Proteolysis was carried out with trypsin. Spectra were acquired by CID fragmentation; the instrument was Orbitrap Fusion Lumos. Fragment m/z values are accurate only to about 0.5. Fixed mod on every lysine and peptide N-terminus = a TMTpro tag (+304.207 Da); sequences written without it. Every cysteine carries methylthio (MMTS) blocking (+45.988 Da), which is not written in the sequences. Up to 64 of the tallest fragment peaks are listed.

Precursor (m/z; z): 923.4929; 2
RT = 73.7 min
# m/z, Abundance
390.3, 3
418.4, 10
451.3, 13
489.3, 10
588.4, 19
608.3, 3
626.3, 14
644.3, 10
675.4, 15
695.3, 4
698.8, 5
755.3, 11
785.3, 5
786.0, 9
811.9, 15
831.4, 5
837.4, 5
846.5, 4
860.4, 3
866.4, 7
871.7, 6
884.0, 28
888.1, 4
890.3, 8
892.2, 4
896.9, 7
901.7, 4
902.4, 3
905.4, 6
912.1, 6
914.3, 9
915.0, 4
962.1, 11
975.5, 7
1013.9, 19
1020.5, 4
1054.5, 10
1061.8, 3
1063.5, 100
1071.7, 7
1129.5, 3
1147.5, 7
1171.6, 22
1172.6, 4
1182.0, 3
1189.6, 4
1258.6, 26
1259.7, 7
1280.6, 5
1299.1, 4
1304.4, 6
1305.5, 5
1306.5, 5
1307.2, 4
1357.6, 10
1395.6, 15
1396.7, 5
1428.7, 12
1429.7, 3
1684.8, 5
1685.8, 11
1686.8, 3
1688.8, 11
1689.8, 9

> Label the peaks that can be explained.
- 390.3: a1
- 418.4: b1
- 451.3: y1
- 489.3: b2
- 588.4: b3
- 675.4: b4
- 695.3: y3
- 871.7: b6
- 914.3: prec-18^2
- 975.5: y5
- 1020.5: b7
- 1171.6: y7
- 1172.6: y7 13C
- 1258.6: y8
- 1259.7: y8 13C
- 1280.6: b9
- 1357.6: y9
- 1395.6: b10
- 1396.7: b10 13C
- 1428.7: y10
- 1429.7: y10 13C

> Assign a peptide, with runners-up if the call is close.
LAVSPVCMEDK
Confidence: very high

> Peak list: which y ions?
y1, y3, y5, y7, y8, y9 and y10.

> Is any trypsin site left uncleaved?
None present.

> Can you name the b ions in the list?
b1, b2, b3, b4, b6, b7, b9 and b10.